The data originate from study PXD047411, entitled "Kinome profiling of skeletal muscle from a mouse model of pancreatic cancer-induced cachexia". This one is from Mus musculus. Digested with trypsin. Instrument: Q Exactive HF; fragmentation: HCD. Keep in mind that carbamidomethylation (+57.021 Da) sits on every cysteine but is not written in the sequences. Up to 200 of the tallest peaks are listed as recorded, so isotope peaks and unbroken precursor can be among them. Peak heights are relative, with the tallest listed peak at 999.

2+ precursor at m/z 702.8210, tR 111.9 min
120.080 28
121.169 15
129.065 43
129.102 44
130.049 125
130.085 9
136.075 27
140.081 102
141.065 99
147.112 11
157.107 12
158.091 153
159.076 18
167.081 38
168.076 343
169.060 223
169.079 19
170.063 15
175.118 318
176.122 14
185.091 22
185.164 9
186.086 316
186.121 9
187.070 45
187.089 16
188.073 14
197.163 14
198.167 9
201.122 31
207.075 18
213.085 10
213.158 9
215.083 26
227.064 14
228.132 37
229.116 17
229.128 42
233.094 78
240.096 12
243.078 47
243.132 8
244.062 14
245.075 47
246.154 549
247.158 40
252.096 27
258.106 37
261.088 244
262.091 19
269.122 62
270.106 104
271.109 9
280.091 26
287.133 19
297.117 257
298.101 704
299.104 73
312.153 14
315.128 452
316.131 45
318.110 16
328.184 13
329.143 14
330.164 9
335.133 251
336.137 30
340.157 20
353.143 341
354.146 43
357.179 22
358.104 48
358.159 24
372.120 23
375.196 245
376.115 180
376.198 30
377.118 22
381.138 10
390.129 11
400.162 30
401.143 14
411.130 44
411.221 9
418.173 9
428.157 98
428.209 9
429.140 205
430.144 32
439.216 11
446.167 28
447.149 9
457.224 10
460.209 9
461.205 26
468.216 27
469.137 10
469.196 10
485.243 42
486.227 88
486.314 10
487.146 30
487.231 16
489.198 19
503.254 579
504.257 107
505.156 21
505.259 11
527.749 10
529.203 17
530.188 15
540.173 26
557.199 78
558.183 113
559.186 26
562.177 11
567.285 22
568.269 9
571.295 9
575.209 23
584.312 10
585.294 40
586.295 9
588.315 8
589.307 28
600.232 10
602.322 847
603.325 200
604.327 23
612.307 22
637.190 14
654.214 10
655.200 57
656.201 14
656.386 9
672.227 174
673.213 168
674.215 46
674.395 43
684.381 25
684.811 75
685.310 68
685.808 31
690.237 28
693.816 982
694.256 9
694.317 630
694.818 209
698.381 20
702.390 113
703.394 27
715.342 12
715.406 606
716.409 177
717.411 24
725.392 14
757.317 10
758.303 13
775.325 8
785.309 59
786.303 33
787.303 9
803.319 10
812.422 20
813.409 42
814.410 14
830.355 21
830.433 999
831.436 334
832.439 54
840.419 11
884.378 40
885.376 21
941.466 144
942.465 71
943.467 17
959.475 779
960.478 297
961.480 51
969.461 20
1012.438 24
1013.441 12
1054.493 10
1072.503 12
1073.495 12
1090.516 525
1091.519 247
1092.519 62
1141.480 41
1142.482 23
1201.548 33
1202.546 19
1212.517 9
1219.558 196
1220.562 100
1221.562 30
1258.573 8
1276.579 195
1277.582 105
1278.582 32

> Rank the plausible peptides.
{"QGEMEDIVQEAR": 0.99}

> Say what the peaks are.
y1-H2O	157.11
a2	158.09
int GE-CO	159.08
b2-H2O	168.08
b2-NH3	169.06
b2-H2O 13C	169.08
b2-NH3 13C	170.06
y1	175.12
y1 13C	176.12
int IV-CO	185.16
b2	186.09
int GE	187.07
b2 13C	187.09
int GE 13C	188.07
int DI-CO	201.12
int IV	213.16
int ED-H2O	227.06
int VQ	228.13
int DI	229.12
y2-NH3	229.13
int EM-CO	233.09
int QE-H2O	240.10
int EM-H2O	243.08
int ED	245.08
y2	246.15
y2 13C	247.16
int QE	258.11
int EM	261.09
int EM 13C	262.09
a3	287.13
b3-H2O	297.12
b3-NH3	298.10
b3-NH3 13C	299.10
b3	315.13
b3 13C	316.13
int GEM	318.11
int DIV	328.18
int QEA	329.14
int MED-H2O	358.10
int EDI	358.16
int EME-H2O	372.12
y3	375.20
int MED	376.12
y3 13C	376.20
int MED 13C	377.12
int EME	390.13
a4	418.17
b4-H2O	428.16
int VQEA	428.21
b4-NH3	429.14
b4-NH3 13C	430.14
b4	446.17
int GEME	447.15
int EDIV	457.22
y4-H2O	485.24
y4-NH3	486.23
y4-NH3 13C	487.23
int MEDI	489.20
y4	503.25
y4 13C	504.26
int EMED	505.16
y4 13C2	505.26
b5-H2O	557.20
b5-NH3	558.18
b5-NH3 13C	559.19
b5	575.21
y5-H2O	584.31
y5-NH3	585.29
y5-NH3 13C	586.30
y5	602.32
y5 13C	603.33
y5 13C2	604.33
b6-H2O	672.23
b6-NH3	673.21
b6-NH3 13C	674.22
b6	690.24
p-H2O²⁺	693.82
p-H2O²⁺ 13C	694.32
p-H2O²⁺ 13C2	694.82
y6-NH3	698.38
y6	715.41
y6 13C	716.41
y6 13C2	717.41
a7	775.33
b7-H2O	785.31
b7	803.32
y7-H2O	812.42
y7-NH3	813.41
y7-NH3 13C	814.41
y7	830.43
y7 13C	831.44
y7 13C2	832.44
b8-H2O	884.38
b8-H2O 13C	885.38
y8-H2O	941.47
y8-H2O 13C	942.47
y8-H2O 13C2	943.47
y8	959.48
y8 13C	960.48
y8 13C2	961.48
b9-H2O	1012.44
b9-H2O 13C	1013.44
y9-H2O	1072.50
y9-NH3	1073.50
y9	1090.52
y9 13C	1091.52
y9 13C2	1092.52
b10-H2O	1141.48
b10-H2O 13C	1142.48
y10-H2O	1201.55
y10-H2O 13C	1202.55
b11-H2O	1212.52
y10	1219.56
y10 13C	1220.56
y10 13C2	1221.56
y11-H2O	1258.57
y11	1276.58
y11 13C	1277.58
y11 13C2	1278.58

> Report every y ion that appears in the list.
y1, y2, y3, y4, y5, y6, y7, y8, y9, y10 and y11.

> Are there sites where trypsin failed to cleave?
There are none.